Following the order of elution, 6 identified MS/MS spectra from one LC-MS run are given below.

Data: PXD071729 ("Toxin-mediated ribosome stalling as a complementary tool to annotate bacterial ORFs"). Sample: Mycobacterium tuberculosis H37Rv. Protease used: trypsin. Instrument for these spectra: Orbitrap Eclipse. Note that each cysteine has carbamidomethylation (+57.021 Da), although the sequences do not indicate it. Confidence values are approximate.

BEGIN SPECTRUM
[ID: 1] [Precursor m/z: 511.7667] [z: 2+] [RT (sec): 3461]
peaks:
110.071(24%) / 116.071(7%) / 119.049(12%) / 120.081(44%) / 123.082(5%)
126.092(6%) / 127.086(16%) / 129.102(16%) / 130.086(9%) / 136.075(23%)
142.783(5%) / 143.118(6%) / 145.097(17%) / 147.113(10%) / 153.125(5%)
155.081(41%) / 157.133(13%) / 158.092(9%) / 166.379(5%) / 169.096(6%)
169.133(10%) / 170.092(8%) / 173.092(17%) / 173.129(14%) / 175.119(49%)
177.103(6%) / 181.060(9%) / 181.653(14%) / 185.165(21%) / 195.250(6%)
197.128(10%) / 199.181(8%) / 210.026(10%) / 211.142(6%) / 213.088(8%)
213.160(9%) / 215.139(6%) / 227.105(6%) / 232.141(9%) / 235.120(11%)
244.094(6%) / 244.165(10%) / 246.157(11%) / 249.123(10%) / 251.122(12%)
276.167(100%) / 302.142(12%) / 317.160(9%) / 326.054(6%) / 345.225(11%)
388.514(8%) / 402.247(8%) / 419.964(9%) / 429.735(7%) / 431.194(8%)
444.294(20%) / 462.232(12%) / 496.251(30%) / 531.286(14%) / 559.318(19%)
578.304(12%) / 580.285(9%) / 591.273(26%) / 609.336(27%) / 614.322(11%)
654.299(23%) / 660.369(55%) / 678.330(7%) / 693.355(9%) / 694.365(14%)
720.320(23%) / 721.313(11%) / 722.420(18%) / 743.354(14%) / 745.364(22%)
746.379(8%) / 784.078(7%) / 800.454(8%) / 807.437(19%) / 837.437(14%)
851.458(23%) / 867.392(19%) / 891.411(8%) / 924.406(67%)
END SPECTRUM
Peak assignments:
- 120.081: imm(F)
- 158.092: y_1-17
- 175.119: y_1
- 246.157: y_2
- 345.225: y_3
- 444.294: y_4
- 559.318: y_5
- 660.369: y_6
- 807.437: y_7
Leading candidate: GGTFTDVVAR
Confidence: 99%
Explained intensity: 18%
Protein: Probable 5-oxoprolinase OplA (5-oxo-L-prolinase) (Pyroglutamase) (5-OPASE) (oplA, P95223)

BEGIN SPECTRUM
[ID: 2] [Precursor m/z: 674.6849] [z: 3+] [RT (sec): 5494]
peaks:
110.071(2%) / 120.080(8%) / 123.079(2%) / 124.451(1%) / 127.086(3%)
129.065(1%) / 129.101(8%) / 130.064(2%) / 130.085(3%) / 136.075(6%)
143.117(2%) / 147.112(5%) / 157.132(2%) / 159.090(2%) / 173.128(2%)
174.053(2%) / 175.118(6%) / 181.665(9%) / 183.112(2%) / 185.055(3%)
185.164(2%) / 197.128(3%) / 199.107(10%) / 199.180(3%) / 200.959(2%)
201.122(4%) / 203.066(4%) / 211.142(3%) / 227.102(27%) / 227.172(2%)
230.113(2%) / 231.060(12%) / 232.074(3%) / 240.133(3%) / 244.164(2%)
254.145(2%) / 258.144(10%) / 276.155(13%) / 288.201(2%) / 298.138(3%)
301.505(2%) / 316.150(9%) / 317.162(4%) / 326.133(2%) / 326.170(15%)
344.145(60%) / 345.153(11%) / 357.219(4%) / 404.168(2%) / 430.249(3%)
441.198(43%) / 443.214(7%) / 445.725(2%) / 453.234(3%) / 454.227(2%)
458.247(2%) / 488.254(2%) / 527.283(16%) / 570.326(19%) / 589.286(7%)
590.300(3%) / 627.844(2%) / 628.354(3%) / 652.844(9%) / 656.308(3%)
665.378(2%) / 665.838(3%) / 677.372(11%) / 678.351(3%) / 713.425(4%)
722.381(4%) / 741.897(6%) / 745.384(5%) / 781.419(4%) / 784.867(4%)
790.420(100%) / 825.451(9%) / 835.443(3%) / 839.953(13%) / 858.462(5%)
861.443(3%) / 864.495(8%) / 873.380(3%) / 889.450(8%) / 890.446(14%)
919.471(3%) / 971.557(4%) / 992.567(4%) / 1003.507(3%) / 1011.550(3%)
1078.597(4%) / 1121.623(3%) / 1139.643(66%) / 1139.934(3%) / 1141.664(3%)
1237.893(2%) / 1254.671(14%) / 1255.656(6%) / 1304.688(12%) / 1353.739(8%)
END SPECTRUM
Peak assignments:
- 129.101: y_1-18
- 130.085: y_1-17
- 147.112: y_1
- 197.128: internal-VP
- 199.107: internal-PT
- 203.066: a_2
- 227.102: internal-PE
- 231.060: b_2
- 258.144: y_2-18
- 276.155: y_2
- 316.150: a_3
- 326.133: b_3-18
- 326.170: internal-VPE
- 344.145: b_3
- 441.198: internal-PEVD
- 443.214: b_4
- 570.326: y_10(2+)
- 589.286: y_5
- 627.844: y_11(2+)
- 677.372: y_12(2+)
- 741.897: y_13(2+)
- 745.384: y_6
- 781.419: y_14-18(2+)
- 790.420: y_14(2+)
- 839.953: y_15(2+)
- 858.462: y_7
- 971.557: y_8
- 1121.623: y_10-18
- 1139.643: y_10
- 1254.671: y_11
- 1353.739: y_12
Leading candidate: DDIVPEVDPALLRPTDEK
Confidence: 99%
Explained intensity: 65%
Protein: Possible GDP-mannose 4,6-dehydratase Gca (GDP-D-mannose dehydratase) (gca, O53634)

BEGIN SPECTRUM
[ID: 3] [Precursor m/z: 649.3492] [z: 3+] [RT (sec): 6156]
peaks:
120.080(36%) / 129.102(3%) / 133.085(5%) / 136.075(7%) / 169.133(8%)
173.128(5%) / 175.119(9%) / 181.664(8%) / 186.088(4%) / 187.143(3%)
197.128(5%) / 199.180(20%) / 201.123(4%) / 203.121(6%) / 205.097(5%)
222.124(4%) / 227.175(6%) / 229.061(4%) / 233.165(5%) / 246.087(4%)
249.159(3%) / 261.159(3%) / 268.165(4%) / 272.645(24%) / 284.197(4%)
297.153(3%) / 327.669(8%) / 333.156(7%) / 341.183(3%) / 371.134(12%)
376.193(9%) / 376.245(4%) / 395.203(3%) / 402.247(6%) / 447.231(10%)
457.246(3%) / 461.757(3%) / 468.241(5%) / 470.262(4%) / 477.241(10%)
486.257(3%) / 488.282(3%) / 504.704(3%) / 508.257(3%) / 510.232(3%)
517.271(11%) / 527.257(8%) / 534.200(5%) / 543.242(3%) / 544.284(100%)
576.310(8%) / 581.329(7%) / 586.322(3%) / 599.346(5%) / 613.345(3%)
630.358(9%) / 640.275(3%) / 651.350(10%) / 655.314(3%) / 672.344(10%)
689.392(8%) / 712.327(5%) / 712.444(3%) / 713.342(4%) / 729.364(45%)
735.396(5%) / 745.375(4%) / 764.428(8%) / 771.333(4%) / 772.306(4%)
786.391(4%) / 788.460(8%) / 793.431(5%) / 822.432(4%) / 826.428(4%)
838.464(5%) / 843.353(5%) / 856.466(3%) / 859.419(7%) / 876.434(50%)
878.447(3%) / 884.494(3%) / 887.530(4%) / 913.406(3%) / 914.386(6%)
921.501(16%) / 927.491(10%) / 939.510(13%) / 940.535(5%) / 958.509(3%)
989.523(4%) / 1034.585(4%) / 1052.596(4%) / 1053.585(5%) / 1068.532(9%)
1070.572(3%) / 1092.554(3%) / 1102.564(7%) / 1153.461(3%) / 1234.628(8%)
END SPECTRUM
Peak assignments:
- 120.080: imm(F)
- 175.119: y_1
- 186.088: internal-GQ
- 199.180: a_2
- 205.097: internal-FG
- 227.175: b_2
- 233.165: internal-IF-28
- 261.159: internal-IF
- 272.645: y_5(2+)
- 284.197: b_3
- 327.669: y_6-18(2+)
- 333.156: internal-FGQ
- 376.193: y_3
- 447.231: y_4
- 486.257: y_9-18(2+)
- 527.257: y_5-17
- 544.284: y_5
- 581.329: b_6-18
- 599.346: b_6
- 655.314: y_6-17
- 672.344: y_6
- 729.364: y_7
- 838.464: b_9-18
- 876.434: y_8
- 939.510: b_10-18
- 989.523: y_9
- 1052.596: b_11-18
- 1234.628: y_12
Leading candidate: LIGVDTIGSTIFGQPASNR
Confidence: 99%
Explained intensity: 53%
Protein: S-sulfocysteine synthase (cysK2, Q79FV4)

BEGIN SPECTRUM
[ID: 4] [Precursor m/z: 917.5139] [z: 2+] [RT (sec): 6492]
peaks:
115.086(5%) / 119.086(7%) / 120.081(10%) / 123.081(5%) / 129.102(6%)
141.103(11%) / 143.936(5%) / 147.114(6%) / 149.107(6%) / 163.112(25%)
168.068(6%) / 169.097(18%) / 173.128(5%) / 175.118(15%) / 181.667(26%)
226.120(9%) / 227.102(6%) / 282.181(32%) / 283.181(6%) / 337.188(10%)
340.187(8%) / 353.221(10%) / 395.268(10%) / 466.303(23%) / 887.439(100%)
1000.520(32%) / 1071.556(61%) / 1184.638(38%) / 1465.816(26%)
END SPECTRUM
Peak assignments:
- 141.103: internal-PA-28
- 169.097: internal-PA
- 173.128: a_2
- 175.118: y_1
- 282.181: internal-PAL
- 337.188: internal-PAPA
- 353.221: internal-APAL
- 395.268: internal-PALL
- 466.303: internal-PALLA
- 887.439: y_8
- 1000.520: y_9
- 1071.556: y_10
- 1184.638: y_11
- 1465.816: y_14
Leading candidate: LSPAPALLALPAAESAWR
Confidence: 90%
Explained intensity: 74%
Protein: Putative inactive phenolphthiocerol synthesis polyketide synthase type I Pks1 (pks1, P96285)

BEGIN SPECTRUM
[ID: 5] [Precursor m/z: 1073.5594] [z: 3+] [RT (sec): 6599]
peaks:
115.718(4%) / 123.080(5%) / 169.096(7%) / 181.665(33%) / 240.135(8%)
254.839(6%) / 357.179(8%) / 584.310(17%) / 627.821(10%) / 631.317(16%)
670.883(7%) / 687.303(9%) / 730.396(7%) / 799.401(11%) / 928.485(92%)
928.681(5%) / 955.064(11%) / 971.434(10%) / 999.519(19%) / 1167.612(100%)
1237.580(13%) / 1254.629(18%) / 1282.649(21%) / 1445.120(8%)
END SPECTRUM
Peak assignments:
- 169.096: internal-PA
- 240.135: internal-PAA
- 357.179: y_6-17(2+)
- 584.310: y_11(2+)
- 631.317: y_5
- 730.396: y_6
- 799.401: b_8
- 928.485: y_8
- 971.434: b_10
- 999.519: y_9
- 1167.612: y_11
- 1254.629: b_13
- 1282.649: y_12
Leading candidate: LVDQGSQAGDLLGIALLSNADPAAPTVEQAQR
Confidence: 90%
Explained intensity: 75%
Protein: Copper transporter MctB (mctB, P9WJ83)

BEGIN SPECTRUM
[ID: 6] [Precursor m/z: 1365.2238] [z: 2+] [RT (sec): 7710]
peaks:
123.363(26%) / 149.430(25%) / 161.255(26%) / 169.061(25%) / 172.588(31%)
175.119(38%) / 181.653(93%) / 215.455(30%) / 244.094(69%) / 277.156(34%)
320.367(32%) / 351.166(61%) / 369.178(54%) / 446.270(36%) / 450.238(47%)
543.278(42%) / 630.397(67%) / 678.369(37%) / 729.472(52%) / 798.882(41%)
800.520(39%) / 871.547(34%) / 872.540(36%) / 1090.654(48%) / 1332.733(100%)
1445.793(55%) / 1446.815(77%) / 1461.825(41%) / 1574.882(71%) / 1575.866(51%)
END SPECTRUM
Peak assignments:
- 169.061: b_2-18
- 175.119: y_1
- 369.178: b_4-18
- 446.270: y_4
- 630.397: y_6
- 729.472: y_7
- 871.547: y_9
- 1332.733: y_13
- 1445.793: y_14
- 1574.882: y_15
Leading candidate: EGISVDQLDVVEINEAFAAVALASIR
Confidence: 90%
Explained intensity: 38%
Protein: Probable acetyl-CoA acetyltransferase (fadA4, P9WG69)